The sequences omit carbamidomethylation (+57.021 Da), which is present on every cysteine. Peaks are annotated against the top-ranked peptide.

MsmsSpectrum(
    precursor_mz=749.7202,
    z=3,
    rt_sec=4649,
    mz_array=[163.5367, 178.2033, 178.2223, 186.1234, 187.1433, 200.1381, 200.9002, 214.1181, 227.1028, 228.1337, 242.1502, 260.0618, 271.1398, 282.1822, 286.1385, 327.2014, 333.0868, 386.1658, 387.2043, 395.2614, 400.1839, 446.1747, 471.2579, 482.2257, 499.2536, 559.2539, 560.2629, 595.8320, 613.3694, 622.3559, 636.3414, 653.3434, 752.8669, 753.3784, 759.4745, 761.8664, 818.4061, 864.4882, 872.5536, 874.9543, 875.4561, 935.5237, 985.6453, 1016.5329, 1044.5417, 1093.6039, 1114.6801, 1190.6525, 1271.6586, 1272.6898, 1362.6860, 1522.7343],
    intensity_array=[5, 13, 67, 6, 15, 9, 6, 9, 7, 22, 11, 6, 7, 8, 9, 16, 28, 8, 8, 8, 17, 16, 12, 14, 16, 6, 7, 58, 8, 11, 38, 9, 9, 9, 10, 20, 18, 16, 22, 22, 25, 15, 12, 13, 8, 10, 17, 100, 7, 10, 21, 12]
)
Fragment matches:
- 622.36: y5
- 864.49: y6
- 935.52: y7
- 1093.60: y9
- 1190.65: y10
- 595.83: y10^2
- 653.34: y11^2
- 1362.69: y12
- 1522.73: y13
- 761.87: y13^2
- 818.41: y14^2
- 874.95: y15^2
- 286.14: b3
- 400.18: b4
- 499.25: b5
- 752.87: y13-H2O^2
- 482.23: b5-NH3
- 471.26: a5
- 186.12: int NV-CO
- 200.14: int IN-CO
- 214.12: int NV
- 228.13: int IN
- 327.20: int INV
- 333.09: int CGD
- 387.20: int LLC
- 875.46: y15^2 isotope
Proposed sequence: GDINVLLCGDPGTAK[GG]SQFLK (good)
PTMs: a diglycine remnant of ubiquitin on K15; Chemical formula: C97H159N27O32S; Theoretical neutral mass: 2246.1365 Da; Matched intensity: 60%; Backbone bonds with an ion: 12 of 19; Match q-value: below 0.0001; Protein match: DNA replication licensing factor MCM2 (MCM2, P49736); Measured neutral mass: 2246.139 Da; Residues the ladder does not order: G1-I3, G12-T13, S16-K20

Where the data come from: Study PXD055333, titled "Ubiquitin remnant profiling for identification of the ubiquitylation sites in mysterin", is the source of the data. The material is from Homo sapiens. Recorded for this sample: strain: HEK293T; material: cells; genotype: mysterin wild type overexpression; extract: K-ε-GG ubiquitin remnant peptide enrichment. Digestion was done with trypsin. Fragment spectra were generated by HCD and measured on Orbitrap Fusion Lumos.